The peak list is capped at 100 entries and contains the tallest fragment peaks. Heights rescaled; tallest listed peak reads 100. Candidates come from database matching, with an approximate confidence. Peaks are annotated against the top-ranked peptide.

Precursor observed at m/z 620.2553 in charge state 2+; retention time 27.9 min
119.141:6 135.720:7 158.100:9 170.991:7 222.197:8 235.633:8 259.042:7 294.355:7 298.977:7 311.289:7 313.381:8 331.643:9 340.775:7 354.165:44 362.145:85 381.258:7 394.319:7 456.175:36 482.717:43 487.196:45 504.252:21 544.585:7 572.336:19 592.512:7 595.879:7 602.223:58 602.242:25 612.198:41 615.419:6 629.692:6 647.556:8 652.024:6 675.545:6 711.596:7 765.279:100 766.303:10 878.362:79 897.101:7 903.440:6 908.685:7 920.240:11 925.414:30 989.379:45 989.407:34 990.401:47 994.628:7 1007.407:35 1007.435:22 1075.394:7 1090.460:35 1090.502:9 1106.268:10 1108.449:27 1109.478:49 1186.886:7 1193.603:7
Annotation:
y3 487.20
y4 602.22
y5 765.28
y6 878.36
y7 1007.41
y8 1108.45
b3 362.15
y7-H2O 989.41
y7-NH3 990.40
y8-H2O 1090.46
b8-H2O 1075.39
First choice: MTELYDY(+79.97)PK (99%)
Molecular formula: C53H79N10O20PS
Calculated mass: 1238.4930 Da
Intensity explained: 47%
Cleavages seen: 6 of 8
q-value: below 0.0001
Source protein: Prolyl endopeptidase (PREP, P48147)
Residues: 67-75
Species: Homo sapiens
Residues whose order the peaks leave open: Y7-K9

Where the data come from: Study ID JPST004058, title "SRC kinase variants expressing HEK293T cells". organism=Homo sapiens. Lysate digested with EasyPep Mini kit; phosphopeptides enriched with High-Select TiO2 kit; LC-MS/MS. The sample: strain: HEK293T; material: cell lysate; extract: TiO2 phosphopeptide enrichment. The peptides come from proteins digested with trypsin.